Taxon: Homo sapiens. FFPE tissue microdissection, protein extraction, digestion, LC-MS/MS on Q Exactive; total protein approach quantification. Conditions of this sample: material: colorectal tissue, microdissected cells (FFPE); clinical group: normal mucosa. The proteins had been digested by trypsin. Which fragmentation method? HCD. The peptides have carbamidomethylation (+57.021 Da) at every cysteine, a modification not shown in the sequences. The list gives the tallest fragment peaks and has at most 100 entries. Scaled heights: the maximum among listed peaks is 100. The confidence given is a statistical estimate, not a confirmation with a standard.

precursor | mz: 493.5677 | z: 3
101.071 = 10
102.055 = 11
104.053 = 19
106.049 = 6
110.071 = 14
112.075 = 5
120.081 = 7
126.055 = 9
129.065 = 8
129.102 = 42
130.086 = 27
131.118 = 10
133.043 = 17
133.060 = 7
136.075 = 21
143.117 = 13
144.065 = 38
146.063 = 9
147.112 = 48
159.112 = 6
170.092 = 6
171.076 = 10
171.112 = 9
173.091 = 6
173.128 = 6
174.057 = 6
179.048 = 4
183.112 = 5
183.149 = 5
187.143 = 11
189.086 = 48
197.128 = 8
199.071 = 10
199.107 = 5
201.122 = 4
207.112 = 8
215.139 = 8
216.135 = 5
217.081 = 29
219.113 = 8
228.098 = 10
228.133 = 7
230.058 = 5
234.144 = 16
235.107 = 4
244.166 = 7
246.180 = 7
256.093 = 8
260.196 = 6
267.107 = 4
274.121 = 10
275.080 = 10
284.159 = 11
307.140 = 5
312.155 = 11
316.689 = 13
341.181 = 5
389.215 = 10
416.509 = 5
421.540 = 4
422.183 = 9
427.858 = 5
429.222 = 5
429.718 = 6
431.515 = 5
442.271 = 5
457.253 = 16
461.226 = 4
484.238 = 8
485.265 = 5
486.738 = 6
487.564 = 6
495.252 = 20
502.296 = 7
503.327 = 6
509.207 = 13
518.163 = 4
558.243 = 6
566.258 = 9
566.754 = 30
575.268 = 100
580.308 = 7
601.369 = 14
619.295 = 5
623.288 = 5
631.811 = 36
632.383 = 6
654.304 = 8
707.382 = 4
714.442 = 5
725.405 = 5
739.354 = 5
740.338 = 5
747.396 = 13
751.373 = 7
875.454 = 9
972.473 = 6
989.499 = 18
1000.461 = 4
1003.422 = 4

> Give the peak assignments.
101.071 is immonium Q; 102.055 is immonium E; 129.102 is y1-18; 130.086 is y1-17; 133.043 is immonium C(cam); 147.112 is y1; 173.128 is int(IS-28); 183.112 is int(IS-18); 187.143 is int(TI-28); 189.086 is a2; 197.128 is int(TI-18); 199.071 is b2-18; 201.122 is int(IS); 215.139 is int(TI); 216.135 is y2-18; 217.081 is b2; 234.144 is y2; 274.121 is int(IC); 275.080 is int(CN); 312.155 is b3-18; 316.689 is y5^2; 421.540 is y10^3; 429.222 is y7-18^2; 429.718 is y7-17^2; 486.738 is y8-17^2; 487.564 is precursor-18^3; 495.252 is y8^2; 503.327 is y4; 518.163 is int(CNQD); 566.258 is y9-18^2; 566.754 is y9-17^2; 575.268 is y9^2; 631.811 is y10^2; 747.396 is y6; 875.454 is y7; 972.473 is y8-17; 989.499 is y8

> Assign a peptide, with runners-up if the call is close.
DTICNQDERISK (99%)